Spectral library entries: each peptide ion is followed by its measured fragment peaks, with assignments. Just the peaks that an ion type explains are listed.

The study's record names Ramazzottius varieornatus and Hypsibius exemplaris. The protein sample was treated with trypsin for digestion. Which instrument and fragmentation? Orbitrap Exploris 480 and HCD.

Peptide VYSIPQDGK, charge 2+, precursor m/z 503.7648
129.102	8	y_1-H2O
136.076	72	imm Y
147.113	3	y_1
186.124	2	y_2-H2O
198.125	2	internal-PQ-CO
204.134	6	y_2
226.118	7	internal-PQ
235.144	54	a_2
244.092	2	internal-QD
251.102	4	internal-YS
263.139	16	b_2
319.162	13	y_3
329.186	2	y_6 2+
332.160	12	b_3-H2O
341.146	12	internal-PQD
350.172	9	b_3
429.205	2	y_4-H2O
447.222	3	y_4
526.262	7	y_5-H2O
544.273	100	y_5
657.357	8	y_6
744.390	32	y_7
889.438	3	y_8-H2O
907.449	9	y_8
P(correct): 99%

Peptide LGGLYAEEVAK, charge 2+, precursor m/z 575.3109
129.102	26	y_1-H2O
136.077	31	imm Y
143.118	47	a_2
171.113	50	b_2
218.151	25	y_2
228.134	88	b_3
317.218	19	y_3
446.263	33	y_4
646.344	49	y_6
809.401	100	y_7
1036.536	78	y_10
P(correct): 99%

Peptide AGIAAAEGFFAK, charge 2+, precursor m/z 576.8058
120.081	15	imm F
129.066	11	b_2
147.113	14	y_1
242.151	52	b_3
313.188	9	b_4
365.219	21	y_3
569.313	26	y_5
698.355	19	y_6
769.388	55	y_7
840.423	88	y_8
911.466	100	y_9
P(correct): 99%